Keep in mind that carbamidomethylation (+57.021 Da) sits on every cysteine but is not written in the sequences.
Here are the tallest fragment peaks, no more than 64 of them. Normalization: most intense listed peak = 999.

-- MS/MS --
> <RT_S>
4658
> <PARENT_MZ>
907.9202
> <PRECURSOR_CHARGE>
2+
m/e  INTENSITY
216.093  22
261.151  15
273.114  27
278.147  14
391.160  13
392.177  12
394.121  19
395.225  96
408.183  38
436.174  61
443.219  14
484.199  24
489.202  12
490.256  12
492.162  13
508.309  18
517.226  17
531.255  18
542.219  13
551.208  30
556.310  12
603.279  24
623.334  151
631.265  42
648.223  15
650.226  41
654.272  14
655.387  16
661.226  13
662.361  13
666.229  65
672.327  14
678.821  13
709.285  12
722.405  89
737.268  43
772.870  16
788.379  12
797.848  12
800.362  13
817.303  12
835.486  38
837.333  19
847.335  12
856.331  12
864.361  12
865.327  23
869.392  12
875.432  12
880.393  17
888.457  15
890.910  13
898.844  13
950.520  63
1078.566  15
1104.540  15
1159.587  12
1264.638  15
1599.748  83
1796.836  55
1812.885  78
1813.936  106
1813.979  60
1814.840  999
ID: SQGYDDAQDLVDLFTK [secure]
Mods: none
Calculated mass: 1813.8370 Da
Bond coverage: 12 of 15
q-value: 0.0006
Neutral mass: 1813.826 Da
Order not fixed by the main ion series: S1-Q2, F14-K16
Fragment assignments: b2 (216.093), b3 (273.114), internal YDD (394.121), y3 (395.225), a4 (408.183), b4 (436.174), y4 (508.309), b5 (551.208), y5 (623.334), b6-H2O (648.223), b6 (666.229), y6 (722.405), b7 (737.268), y14++ (800.362), y7 (835.486), a8 (837.333), b8 (865.327), y8 (950.520), y9 (1078.566), y11 (1264.638), y14 (1599.748), precursor (1814.840)

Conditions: Enzymatic digestion was performed using trypsin.